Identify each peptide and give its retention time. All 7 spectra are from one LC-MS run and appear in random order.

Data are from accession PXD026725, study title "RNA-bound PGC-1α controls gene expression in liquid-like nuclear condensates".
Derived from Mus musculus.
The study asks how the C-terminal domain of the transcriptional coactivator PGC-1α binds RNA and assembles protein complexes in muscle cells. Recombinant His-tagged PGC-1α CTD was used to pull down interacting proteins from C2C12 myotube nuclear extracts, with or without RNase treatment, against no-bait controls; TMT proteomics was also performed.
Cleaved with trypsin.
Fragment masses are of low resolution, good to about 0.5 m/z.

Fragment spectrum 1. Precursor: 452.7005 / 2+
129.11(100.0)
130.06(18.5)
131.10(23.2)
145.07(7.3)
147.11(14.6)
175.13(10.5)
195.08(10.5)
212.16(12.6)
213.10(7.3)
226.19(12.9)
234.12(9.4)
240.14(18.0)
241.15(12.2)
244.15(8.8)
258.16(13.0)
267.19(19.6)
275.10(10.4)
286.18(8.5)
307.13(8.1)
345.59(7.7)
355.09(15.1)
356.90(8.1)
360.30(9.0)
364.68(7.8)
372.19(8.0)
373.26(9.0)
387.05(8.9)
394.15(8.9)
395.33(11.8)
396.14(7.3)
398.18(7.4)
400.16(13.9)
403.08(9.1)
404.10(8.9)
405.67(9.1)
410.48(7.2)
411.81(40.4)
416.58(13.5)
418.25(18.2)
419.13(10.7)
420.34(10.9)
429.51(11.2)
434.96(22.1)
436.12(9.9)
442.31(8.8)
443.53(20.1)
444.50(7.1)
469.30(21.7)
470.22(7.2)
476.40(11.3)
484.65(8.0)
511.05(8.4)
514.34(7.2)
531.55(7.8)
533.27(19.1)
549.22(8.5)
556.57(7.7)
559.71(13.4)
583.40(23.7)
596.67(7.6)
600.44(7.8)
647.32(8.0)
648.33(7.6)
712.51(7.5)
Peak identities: 175.13 [y1+ +R] | 533.27 [y4+ +PNM[Oxidation]] | 647.32 [y5+ +N] | 258.16 [b2+ +QE] | 372.19 [b3+ +N] | 469.30 [b4+ +P] | 583.40 [b5+ +N] | 418.25 [y3-H2O+] | 240.14 [b2-H2O+] | 355.09 [b3-NH3+] | 712.51 [b6-H2O+] | 470.22 [b4+ 13C]
Assignment: QENPNM[Oxidation]R - 0.98
Retention time: 13.8 min

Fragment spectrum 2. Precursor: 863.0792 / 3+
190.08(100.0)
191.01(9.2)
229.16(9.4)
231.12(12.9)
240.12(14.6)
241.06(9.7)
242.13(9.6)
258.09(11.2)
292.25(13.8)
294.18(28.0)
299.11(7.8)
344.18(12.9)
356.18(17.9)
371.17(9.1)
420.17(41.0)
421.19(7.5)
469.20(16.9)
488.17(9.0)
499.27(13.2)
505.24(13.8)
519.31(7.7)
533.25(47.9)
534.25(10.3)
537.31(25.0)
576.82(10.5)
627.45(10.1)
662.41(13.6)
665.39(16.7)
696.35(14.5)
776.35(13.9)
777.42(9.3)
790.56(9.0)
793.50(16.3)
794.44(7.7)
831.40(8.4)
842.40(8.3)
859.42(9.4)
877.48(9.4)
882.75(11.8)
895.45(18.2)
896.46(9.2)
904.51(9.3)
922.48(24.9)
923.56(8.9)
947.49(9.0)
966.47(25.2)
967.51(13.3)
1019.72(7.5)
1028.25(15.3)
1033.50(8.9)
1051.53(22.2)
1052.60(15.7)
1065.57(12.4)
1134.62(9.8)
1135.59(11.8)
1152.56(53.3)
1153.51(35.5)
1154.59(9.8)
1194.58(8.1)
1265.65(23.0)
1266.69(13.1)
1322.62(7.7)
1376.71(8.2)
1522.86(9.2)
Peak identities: 294.18 [y2+ +FK] | 537.31 [y4+ +NE] | 665.39 [y5+ +K] | 793.50 [y6+ +Q] | 922.48 [y7+ +E] | 1051.53 [y8+ +E] | 1152.56 [y9+ +T] | 576.82 [y9++] | 1265.65 [y10+ +L] | 1522.86 [y12+ +EQ] | 882.75 [y15++ +AAV] | 1028.25 [y17++ +YK] | 190.08 [b1+ +[Acetyl]-M[Oxidation]] | 420.17 [b3+ +DD] | 533.25 [b4+ +I] | 696.35 [b5+ +Y] | 895.45 [b7+ +KA] | 966.47 [b8+ +A] | 1065.57 [b9+ +V] | 1194.58 [b10+ +E] | 1322.62 [b11+ +Q] | 519.31 [y4-H2O+] | 904.51 [y7-H2O+] | 1033.50 [y8-H2O+] | 1134.62 [y9-H2O+] | 1135.59 [y9-NH3+] | 1376.71 [y11-NH3+] | 877.48 [b7-H2O+] | 505.24 [a4+] | 421.19 [b3+ 13C] | 534.25 [b4+ 13C] | 794.44 [y6+ 13C] | 896.46 [b7+ 13C] | 923.56 [y7+ 13C] | 967.51 [b8+ 13C] | 1052.60 [y8+ 13C] | 1153.51 [y9+ 13C] | 1266.69 [y10+ 13C]
Assignment: [Acetyl]-M[Oxidation]DDIYKAAVEQLTEEQKNEFK - 0.99
Retention time: 61.3 min

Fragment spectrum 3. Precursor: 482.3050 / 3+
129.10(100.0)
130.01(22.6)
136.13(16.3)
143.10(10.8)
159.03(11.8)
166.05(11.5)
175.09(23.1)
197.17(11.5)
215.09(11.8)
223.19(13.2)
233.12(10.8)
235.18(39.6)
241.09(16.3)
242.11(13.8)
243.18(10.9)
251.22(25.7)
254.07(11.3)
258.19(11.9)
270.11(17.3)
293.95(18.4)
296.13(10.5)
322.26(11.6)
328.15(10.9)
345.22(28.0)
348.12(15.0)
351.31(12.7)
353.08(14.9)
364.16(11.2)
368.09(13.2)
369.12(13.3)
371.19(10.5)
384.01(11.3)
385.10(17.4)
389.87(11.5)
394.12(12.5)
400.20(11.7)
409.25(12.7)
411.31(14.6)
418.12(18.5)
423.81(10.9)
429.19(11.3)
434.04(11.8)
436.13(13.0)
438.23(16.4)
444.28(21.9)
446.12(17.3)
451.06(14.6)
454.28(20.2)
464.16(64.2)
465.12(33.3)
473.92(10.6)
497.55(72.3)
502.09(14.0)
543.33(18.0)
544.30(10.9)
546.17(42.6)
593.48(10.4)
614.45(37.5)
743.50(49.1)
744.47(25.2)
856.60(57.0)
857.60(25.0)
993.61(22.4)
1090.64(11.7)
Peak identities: 175.09 [y1+ +R] | 345.22 [y3+ +IG] | 444.28 [y4+ +V] | 543.33 [y5+ +V] | 614.45 [y6+ +A] | 743.50 [y7+ +E] | 856.60 [y8+ +L] | 993.61 [y9+ +H] | 497.55 [y9++] | 1090.64 [y10+ +P] | 546.17 [y10++] | 235.18 [b6+++] | 215.09 [y2-NH3+] | 744.47 [y7+ 13C] | 857.60 [y8+ 13C]
Assignment: IKLPHLEAVVIGR - 0.99
Retention time: 56.5 min

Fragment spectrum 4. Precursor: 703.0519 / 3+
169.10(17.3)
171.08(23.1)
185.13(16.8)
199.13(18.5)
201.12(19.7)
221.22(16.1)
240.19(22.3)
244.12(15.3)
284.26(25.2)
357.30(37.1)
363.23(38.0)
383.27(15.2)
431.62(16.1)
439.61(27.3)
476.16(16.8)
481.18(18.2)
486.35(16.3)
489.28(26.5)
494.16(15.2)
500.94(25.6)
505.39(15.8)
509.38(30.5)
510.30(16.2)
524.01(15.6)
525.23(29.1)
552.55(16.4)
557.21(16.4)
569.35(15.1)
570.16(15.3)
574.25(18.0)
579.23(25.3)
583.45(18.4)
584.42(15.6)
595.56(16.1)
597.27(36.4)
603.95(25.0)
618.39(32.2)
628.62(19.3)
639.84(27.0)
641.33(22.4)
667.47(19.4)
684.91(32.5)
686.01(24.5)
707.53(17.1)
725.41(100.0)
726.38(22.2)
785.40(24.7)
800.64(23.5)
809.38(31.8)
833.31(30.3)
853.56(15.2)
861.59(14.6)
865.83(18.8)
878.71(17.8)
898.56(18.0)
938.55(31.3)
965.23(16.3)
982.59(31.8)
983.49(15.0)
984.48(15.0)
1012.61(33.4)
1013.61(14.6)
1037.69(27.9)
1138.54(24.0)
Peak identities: 284.26 [y2+ +HK] | 383.27 [y3+ +V] | 725.41 [y7+] | 363.23 [y7++] | 982.59 [y10+ +GSI] | 357.30 [b3+ +KEV] | 785.40 [b7+] | 898.56 [b8+ +I] | 1012.61 [b9+ +N] | 240.19 [b2-H2O+] | 509.38 [y15+++ or y5-H2O+] | 726.38 [y7+ 13C] | 983.49 [y10+ 13C] | 1013.61 [b9+ 13C]
Assignment: KEVPETTINLGSIPTGSVHK - 0.99
Retention time: 48.3 min

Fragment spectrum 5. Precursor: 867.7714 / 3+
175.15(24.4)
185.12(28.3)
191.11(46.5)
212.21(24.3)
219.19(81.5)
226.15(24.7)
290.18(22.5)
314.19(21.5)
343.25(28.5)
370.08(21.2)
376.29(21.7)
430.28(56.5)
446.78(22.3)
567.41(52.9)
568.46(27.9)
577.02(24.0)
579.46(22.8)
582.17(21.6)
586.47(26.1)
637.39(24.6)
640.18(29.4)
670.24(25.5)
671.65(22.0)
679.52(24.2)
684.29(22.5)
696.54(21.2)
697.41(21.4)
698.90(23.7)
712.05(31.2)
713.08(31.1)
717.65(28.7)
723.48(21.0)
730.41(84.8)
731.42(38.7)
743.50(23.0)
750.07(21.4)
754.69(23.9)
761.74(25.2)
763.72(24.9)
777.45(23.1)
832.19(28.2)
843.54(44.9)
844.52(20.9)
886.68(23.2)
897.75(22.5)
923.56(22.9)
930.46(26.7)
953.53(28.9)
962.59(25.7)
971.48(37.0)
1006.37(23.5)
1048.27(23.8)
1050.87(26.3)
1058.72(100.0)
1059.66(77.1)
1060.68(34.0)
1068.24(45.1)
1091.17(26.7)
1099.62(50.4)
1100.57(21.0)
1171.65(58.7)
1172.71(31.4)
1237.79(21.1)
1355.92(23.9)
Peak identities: 175.15 [y1+ +R] | 343.25 [y3+ +PA] | 430.28 [y4+ +S] | 567.41 [y5+ +H] | 730.41 [y6+ +Y] | 843.54 [y7+ +L] | 971.48 [y8+ +Q] | 1058.72 [y9+ +S] | 1171.65 [y10+ +L] | 586.47 [y10++] | 1355.92 [y12+ +AL] | 930.46 [y16++] | 219.19 [b2+ +FA] | 290.18 [b3+ +A] | 953.53 [y8-H2O+] | 191.11 [a2+] | 376.29 [a4+] | 1099.62 [b10+ or y19++] | 731.42 [y6+ 13C] | 844.52 [y7+ 13C] | 1059.66 [y9+ 13C] | 1172.71 [y10+ 13C]
Assignment: FAANPNQNKNM[Oxidation]ALLSQLYHSPAR - 0.99
Retention time: 49.5 min

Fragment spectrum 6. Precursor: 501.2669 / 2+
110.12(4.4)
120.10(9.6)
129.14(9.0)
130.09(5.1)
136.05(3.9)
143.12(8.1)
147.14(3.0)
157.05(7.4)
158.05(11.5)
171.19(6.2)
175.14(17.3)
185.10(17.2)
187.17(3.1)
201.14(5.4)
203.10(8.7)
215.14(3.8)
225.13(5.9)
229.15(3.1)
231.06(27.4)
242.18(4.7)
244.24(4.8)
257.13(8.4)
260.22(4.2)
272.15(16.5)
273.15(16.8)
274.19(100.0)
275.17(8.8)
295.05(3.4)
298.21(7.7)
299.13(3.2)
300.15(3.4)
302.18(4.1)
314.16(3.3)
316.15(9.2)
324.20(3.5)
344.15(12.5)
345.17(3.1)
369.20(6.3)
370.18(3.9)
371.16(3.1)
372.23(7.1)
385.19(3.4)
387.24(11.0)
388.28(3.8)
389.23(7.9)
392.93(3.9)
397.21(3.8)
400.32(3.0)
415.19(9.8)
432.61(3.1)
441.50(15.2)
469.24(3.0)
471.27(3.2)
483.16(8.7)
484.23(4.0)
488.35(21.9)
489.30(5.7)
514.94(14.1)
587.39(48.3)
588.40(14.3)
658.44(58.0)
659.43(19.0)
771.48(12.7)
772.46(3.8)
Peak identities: 175.14 [y1+ +R] | 658.44 [y6+] | 771.48 [y7+ +L] | 231.06 [b2+ +ET] | 344.15 [b3+ +L] | 157.05 [y1-H2O+] | 158.05 [y1-NH3+] | 229.15 [y2-NH3+] | 415.19 [y4-NH3+] | 203.10 [a2+] | 316.15 [a3+ or y3-NH3+] | 659.43 [y6+ 13C] | 772.46 [y7+ 13C]
Assignment: ETLEPVSAR - 0.95
Retention time: 48.5 min

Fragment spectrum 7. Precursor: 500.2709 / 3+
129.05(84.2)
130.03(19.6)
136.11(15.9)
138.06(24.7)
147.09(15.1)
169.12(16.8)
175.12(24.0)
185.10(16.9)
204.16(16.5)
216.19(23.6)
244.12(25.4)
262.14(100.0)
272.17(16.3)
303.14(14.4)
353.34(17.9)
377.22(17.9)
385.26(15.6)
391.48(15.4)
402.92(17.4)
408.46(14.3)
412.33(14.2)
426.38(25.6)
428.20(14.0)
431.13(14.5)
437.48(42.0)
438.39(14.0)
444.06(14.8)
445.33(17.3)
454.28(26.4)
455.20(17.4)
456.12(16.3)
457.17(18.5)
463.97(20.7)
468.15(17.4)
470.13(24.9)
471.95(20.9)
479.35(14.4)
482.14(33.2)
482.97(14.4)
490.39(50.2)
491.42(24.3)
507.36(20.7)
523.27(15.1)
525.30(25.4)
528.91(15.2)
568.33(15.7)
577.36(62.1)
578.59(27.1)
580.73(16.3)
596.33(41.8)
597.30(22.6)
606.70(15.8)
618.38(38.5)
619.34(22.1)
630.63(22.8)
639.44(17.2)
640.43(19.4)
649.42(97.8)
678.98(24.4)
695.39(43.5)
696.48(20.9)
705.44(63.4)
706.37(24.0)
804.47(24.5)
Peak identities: 175.12 [y1+ +R] | 262.14 [y2+ +S] | 377.22 [y3+ +D] | 490.39 [y4+ +I] | 618.38 [y5+ +K] | 705.44 [y6+ +S] | 353.34 [y6++] | 804.47 [y7+ +V] | 402.92 [y7++] | 523.27 [y10++ +AAV] | 454.28 [b4+] | 525.30 [b5+ +A] | 596.33 [b6+ +A] | 695.39 [b7+ +V] | 568.33 [a6+] | 696.48 [b7+ 13C]
Assignment: STHQAAVVSKIDSR - 0.99
Retention time: 22.0 min